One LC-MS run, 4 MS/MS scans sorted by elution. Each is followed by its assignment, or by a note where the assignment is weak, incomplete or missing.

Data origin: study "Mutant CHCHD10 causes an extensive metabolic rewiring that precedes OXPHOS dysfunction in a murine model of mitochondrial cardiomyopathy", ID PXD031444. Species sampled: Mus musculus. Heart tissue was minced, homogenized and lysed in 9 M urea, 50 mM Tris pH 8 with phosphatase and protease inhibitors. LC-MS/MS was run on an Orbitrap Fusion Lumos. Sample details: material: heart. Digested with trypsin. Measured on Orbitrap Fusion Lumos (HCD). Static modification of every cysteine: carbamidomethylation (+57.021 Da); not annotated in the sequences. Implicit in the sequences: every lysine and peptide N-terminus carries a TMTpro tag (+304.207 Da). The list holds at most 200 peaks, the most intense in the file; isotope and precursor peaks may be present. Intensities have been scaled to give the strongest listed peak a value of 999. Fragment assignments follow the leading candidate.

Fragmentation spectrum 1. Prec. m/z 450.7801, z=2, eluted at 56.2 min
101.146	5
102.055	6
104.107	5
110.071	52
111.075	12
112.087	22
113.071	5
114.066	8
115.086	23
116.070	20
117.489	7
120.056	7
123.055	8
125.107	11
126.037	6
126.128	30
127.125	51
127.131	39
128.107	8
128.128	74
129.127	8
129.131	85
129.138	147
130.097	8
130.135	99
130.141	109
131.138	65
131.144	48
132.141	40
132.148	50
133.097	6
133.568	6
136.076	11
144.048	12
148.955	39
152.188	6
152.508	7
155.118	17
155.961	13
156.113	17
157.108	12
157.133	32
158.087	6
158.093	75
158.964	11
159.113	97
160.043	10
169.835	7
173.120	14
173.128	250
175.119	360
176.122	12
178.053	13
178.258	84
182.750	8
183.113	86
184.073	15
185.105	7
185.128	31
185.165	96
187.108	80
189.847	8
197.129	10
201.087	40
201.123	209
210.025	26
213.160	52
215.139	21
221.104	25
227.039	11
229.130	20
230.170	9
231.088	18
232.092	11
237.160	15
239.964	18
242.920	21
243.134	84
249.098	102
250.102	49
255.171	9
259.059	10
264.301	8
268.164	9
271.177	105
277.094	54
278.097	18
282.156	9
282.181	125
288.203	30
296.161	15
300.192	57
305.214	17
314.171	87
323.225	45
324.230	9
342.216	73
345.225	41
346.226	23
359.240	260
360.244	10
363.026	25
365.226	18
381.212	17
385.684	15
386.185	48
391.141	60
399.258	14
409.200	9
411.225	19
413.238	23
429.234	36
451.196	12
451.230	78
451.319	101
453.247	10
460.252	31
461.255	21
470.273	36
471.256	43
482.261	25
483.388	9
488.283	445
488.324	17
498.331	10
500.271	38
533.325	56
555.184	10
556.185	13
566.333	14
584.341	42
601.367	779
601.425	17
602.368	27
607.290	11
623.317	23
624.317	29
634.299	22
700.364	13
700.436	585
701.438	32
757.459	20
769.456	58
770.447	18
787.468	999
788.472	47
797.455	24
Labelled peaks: nothing assigned
Sequence: unidentified

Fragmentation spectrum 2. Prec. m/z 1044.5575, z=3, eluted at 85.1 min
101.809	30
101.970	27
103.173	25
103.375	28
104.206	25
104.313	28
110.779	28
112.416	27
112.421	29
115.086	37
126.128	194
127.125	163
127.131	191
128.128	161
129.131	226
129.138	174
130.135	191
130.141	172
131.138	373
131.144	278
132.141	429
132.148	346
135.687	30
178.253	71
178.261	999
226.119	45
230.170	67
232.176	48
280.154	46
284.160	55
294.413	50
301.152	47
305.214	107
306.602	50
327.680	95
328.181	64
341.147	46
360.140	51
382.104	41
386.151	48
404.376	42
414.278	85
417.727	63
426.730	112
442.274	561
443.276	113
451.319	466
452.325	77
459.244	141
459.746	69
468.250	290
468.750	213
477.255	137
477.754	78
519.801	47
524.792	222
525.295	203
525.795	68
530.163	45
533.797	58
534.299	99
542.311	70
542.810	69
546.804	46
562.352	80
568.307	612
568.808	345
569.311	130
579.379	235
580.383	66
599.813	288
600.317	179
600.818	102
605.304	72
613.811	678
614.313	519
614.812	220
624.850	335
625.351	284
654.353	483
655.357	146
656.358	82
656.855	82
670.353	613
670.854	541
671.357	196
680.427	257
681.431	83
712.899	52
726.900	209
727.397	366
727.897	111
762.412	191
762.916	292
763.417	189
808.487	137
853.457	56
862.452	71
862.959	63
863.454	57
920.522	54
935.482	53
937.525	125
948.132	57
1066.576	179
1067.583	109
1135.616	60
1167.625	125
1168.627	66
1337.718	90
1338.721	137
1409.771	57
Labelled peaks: 613.811 b8^2; 670.353 b9^2; 442.274 b1; 670.854 b9^2 13C; 614.313 b8^2 13C; 654.353 b3; 451.319 y1; 132.141 tag reporter; 131.138 tag reporter; 727.397 b10^2 13C; 132.148 tag reporter; 762.916 b11^2 13C; 468.250 b6-H2O^2; 131.144 tag reporter; 680.427 y3; 579.379 y2; 129.131 tag reporter; 524.792 b7-H2O^2; 614.812 b8^2 13C2; 468.750 b6-H2O^2 13C; 726.900 b10^2; 525.295 b7-H2O^2 13C; 671.357 b9^2 13C2; 126.128 tag reporter; 762.412 b11^2; 130.135 tag reporter; 127.131 tag reporter; 763.417 b11^2 13C2; 1066.576 b7; 129.138 tag reporter; 130.141 tag reporter; 127.125 tag reporter; 128.128 tag reporter; 655.357 b3 13C; 808.487 y4; 477.255 b6^2; 1338.721 y9 13C; 937.525 y5; 1167.625 y7; 443.276 b1 13C; 426.730 b5^2; 727.897 b10^2 13C2; 1067.583 b7 13C; 305.214 intact tag; 327.680 b3^2; 1337.718 y9; 414.278 a1; 681.431 y3 13C; 656.358 b3 13C2; 562.352 y2-NH3; 477.754 b6^2 13C; 452.325 y1 13C; 862.452 b13^2; 525.795 b7-H2O^2 13C2; 1168.627 y7 13C; 580.383 y2 13C; 328.181 b3^2 13C; 862.959 b13^2 13C; 417.727 b5-H2O^2; 533.797 b7^2; 863.454 b13^2 13C2; 853.457 b13-H2O^2; 935.482 b6-H2O; 360.140 internal TEE
Sequence: HPDPTTLCLIAAEAGLTEEQTQK
Confidence in the match: 99%
Mods: only the fixed ones
Calculated mass: 3130.6466 Da
Precursor mass error: +1.3 ppm
Matched intensity: 71%
Cleavages seen: 17 of 22
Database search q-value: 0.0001
Organism: Mus musculus

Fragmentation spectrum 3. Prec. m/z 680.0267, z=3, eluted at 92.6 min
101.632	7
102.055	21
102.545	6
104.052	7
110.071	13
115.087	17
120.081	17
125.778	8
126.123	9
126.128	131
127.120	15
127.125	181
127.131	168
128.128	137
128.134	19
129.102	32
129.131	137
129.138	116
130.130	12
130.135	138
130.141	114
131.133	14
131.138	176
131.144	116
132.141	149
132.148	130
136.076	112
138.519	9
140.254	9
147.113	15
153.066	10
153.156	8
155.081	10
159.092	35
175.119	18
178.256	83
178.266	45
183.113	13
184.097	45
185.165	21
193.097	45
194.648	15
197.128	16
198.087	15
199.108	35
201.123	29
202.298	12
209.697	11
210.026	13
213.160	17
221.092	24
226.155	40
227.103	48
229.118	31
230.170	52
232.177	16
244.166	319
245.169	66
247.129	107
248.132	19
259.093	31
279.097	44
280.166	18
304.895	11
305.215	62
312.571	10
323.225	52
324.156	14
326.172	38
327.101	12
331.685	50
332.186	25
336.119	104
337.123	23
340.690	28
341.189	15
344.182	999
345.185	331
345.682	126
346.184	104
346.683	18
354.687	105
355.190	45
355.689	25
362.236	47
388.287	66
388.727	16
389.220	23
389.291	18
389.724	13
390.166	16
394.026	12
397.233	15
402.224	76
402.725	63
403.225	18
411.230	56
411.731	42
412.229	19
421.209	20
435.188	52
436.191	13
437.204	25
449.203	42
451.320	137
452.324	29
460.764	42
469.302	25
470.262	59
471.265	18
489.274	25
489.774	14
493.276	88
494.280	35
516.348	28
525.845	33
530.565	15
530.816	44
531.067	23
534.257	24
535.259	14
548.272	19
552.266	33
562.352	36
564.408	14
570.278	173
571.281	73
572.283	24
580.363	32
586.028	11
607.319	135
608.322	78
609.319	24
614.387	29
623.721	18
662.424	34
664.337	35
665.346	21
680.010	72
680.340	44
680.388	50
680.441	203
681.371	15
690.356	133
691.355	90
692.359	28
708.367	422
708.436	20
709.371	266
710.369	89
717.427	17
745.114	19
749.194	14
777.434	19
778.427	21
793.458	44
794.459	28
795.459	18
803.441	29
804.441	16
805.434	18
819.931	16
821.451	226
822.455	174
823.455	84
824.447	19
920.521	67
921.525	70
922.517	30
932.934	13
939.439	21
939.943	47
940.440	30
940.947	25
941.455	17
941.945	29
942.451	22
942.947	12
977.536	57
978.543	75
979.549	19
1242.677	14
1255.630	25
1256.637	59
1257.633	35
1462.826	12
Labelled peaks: nothing assigned
Sequence: unidentified

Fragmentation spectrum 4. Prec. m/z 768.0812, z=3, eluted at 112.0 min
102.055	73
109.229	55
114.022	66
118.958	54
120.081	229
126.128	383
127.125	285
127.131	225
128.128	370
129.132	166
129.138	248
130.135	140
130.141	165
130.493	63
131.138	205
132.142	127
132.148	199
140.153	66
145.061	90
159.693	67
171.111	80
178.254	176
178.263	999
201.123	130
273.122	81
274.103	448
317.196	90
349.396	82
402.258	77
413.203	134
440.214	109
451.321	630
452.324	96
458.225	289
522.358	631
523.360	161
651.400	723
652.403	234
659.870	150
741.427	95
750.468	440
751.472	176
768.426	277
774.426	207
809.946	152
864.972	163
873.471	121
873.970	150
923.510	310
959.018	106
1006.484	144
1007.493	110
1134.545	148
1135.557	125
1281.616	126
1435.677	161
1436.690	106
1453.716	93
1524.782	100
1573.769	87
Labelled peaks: nothing assigned
Sequence: no peptide assigned